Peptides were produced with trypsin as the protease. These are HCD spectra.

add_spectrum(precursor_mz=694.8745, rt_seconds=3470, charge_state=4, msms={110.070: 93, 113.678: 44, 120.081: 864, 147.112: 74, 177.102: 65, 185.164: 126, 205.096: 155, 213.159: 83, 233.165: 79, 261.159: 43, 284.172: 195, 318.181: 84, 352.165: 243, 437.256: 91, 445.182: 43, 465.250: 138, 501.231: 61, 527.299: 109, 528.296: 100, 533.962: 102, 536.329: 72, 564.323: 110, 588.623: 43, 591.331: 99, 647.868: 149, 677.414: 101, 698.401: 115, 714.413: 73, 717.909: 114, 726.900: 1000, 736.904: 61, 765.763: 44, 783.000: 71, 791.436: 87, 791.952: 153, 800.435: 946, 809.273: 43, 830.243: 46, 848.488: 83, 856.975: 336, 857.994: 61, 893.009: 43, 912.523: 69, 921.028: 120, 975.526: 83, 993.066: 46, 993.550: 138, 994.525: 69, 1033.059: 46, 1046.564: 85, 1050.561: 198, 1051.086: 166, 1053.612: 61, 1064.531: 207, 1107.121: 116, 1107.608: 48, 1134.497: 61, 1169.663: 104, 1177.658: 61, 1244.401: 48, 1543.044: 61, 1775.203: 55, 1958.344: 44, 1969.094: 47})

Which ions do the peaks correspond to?
147.112 y1 +K; 284.172 y2 +H; 261.159 y6 3+; 527.299 y9 2+ +GNT; 591.331 y10 2+ +Q; 647.868 y11 2+ +L; 698.401 y12 2+ +T; 726.900 y13 2+ +G; 800.435 y14 2+ +F; 533.962 y14 3+; 856.975 y15 2+ +L; 1050.561 y20 2+; 205.096 b2 +FG; 352.165 b3 +F; 465.250 b4 +I; 564.323 b5 +V; 677.414 b6 +I; 1064.531 b11; 717.909 y13-H2O 2+; 791.436 y14-H2O 2+; 177.102 a2; 437.256 a4; 185.164 internal IV-CO; 213.159 internal IV; 318.181 internal GFI; 110.070 immonium H; 120.081 immonium F

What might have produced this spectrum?
FGFIVIDGSGALFGTLQGNTREVLHK - 0.99

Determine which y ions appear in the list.
y1, y2, y6, y9, y10, y11, y12, y13, y14, y15 and y20.

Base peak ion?
The peak at m/z 726.900 is the ion y13 2+, which here means the last 13 residues (GTLQGNTREVLHK), charge 2+.